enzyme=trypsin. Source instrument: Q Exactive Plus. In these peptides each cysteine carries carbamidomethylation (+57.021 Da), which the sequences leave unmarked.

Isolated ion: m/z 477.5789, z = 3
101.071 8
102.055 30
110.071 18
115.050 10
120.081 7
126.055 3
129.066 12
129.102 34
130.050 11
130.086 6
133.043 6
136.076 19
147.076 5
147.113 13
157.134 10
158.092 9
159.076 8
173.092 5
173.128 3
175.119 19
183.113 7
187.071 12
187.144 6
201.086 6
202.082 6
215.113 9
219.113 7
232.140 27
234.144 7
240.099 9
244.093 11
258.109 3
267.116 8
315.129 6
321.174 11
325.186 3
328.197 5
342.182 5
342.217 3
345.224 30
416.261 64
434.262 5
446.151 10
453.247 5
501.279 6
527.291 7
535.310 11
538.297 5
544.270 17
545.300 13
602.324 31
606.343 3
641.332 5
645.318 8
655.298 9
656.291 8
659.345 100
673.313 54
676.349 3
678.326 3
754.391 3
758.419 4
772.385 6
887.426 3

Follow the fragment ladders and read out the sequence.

Precursor m/z 477.5789, charge 3+, neutral mass 1429.715 Da.

y ions: C-terminus first, starting mass water plus a proton (19.018):
y1 175.119: +156.101 = R
y2 232.140: +57.021 = G
y3 345.224: +113.084 = L/I
y4 416.261: +71.037 = A
y5 545.300: +129.039 = E
y6 602.324: +57.024 = G
y7 659.345: +57.021 = G
y8 758.419: +99.074 = V
How far from the last y ion to MH+? 672.30 = unidentified residues

b ladder (N-terminus first), start = proton (1.007):
b 342.217: +341.210 = unidentified residues
b 544.270: +202.053 = a mass that would fit D + S
b 673.313: +129.043 = E
b 772.385: +99.072 = V

Partial sequence: [341.210 Da][202.053 Da]EVGGEALGR. Leu and Ile weigh the same, so both are written L.

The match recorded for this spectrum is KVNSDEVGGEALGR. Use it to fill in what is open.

Gap 341.210 -> KVN (341.206)
Gap 202.053 -> SD (202.059)
Whole peptide: calculated 1429.716 Da, measured 1429.715.

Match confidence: 99%
Peaks accounted for:
ion	m/z
immonium E	102.055
GG internal	115.050
y1-NH3	158.092
GE-CO internal	159.076
EA-CO internal	173.092
y1	175.119
GE internal	187.071
EA internal	201.086
NS internal	202.082
y2-NH3	215.113
y2	232.140
GEA-H2O internal	240.099
GGE internal	244.093
GEA internal	258.109
GGEA internal	315.129
y7-H2O^2	321.174
b3-NH3	325.186
y3-NH3	328.197
b3	342.217
y3	345.224
y4	416.261
NSDE internal	446.151
y5-H2O	527.291
b5	544.270
y5	545.300
y6	602.324
y7-H2O	641.332
a6	645.318
b6-H2O	655.298
b6-NH3	656.291
y7	659.345
b6	673.313
y8	758.419
b7	772.385